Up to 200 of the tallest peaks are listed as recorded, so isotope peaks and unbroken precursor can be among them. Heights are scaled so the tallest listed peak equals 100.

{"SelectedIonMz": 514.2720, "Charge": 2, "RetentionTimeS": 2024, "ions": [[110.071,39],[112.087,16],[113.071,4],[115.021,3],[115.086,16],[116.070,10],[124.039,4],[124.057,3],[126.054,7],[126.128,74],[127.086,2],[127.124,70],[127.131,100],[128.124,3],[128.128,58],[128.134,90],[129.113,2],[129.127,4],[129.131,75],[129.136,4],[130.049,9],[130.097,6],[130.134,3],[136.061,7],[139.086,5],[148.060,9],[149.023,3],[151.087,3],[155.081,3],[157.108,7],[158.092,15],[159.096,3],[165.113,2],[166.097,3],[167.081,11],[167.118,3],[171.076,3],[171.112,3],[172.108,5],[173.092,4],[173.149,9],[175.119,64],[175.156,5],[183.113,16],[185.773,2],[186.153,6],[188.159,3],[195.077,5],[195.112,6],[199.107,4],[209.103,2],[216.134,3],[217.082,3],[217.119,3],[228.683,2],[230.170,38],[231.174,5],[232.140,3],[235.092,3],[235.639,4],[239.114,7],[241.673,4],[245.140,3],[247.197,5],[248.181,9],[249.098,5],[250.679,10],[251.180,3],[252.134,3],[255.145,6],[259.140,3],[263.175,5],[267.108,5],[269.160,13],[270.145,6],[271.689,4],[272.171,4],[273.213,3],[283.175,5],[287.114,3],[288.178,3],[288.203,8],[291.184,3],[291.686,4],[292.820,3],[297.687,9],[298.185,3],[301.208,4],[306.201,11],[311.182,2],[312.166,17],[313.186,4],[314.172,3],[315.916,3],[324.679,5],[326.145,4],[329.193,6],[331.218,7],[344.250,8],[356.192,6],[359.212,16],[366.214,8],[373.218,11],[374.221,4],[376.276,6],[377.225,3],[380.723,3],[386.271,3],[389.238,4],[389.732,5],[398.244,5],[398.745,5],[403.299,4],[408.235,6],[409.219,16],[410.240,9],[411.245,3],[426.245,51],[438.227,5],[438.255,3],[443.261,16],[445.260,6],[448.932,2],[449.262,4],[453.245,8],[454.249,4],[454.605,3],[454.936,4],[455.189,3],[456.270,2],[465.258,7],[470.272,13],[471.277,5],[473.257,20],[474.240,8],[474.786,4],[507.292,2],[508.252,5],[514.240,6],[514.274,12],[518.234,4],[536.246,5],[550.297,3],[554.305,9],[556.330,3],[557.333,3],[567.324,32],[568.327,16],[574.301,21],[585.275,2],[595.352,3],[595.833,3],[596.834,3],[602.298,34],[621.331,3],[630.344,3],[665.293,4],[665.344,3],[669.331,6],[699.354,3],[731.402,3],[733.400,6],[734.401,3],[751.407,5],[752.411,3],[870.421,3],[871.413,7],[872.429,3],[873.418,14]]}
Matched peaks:
175.12 → y1
232.14 → y2
329.19 → y3
426.25 → y4
669.33 → y6
359.21 → b1
473.26 → b2
602.30 → b3
699.35 → b4
157.11 → y1-H2O
158.09 → y1-NH3
311.18 → y3-H2O
312.17 → y3-NH3
408.24 → y4-H2O
409.22 → y4-NH3
585.28 → b3-NH3
331.22 → a1
445.26 → a2
574.30 → a3
514.27 → parent²⁺
252.13 → int PPG
112.09 → imm. R-NH3
129.11 → imm. R
230.17 → whole tag
126.13 → tag reporter
127.12 → tag reporter
127.13 → tag reporter
128.12 → tag reporter
128.13 → tag reporter
128.13 → tag reporter
129.13 → tag reporter
129.13 → tag reporter
129.14 → tag reporter
130.13 → tag reporter
159.10 → y1-NH3 iso1
231.17 → whole tag iso1
Top candidate: (tmt)-ENEPPGR [fairly confident]
Modifications: a TMT 6/10/11-plex tag on the N-terminus; Precursor mass error: -0.3 ppm; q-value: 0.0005; Protein match: Sororin (CDCA5, Q96FF9); Position in protein: 89-95; Order taken from the database: none

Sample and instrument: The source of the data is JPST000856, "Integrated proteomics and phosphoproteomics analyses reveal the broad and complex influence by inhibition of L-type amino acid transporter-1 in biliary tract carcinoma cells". The biological source of the sample is Homo sapiens. The enzyme used for digestion was trypsin. Recorded on Q Exactive.